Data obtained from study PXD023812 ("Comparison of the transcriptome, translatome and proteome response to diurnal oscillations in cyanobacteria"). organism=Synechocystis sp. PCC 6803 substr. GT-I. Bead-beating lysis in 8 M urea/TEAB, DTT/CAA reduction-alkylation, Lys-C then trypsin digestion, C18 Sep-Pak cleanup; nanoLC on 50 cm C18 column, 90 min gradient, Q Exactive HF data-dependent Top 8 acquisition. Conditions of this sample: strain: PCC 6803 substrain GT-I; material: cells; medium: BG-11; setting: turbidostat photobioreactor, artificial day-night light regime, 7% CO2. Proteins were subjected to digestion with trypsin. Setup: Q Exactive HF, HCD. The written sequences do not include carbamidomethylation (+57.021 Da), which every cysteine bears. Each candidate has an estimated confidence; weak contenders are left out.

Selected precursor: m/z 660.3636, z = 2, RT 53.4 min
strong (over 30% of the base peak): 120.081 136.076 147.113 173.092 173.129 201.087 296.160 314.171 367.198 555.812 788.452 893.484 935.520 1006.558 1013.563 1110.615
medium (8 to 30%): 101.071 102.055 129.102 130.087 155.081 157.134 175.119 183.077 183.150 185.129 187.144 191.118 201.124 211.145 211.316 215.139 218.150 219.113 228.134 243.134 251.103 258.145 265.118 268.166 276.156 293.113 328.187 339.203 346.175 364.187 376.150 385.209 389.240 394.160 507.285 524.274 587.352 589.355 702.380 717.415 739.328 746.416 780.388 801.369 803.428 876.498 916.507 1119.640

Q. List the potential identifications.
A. EALAFAQSLLEK - 0.99

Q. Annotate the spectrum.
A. Q immonium 101.07 | a1 102.06 | F immonium 120.08 | y1-H2O 129.10 | y1-NH3 130.09 | y1 147.11 | int AL-CO 157.13 | a2 173.09 | int SL-CO 173.13 | b2-H2O 183.08 | int AL 185.13 | int AF-CO 191.12 | b2 201.09 | int SL 201.12 | int LE-CO 215.14 | int AF 219.11 | int LE 243.13 | y2-H2O 258.15 | y2 276.16 | b3-H2O 296.16 | b3 314.17 | b4-H2O 367.20 | b4 385.21 | y3 389.24 | y5 589.36 | y6 717.42 | y7 788.45 | y8 935.52 | y9 1006.56 | y10 1119.64
Looks chimeric with: YETLSYLPPLTDQQIAK/3 at m/z 660.68, with y2 218.15 | b2 293.11 | b3 394.16 | y5 587.35 | y6 702.38 | y7 803.43 | y8 916.51 | y9 1013.56 | y10 1110.62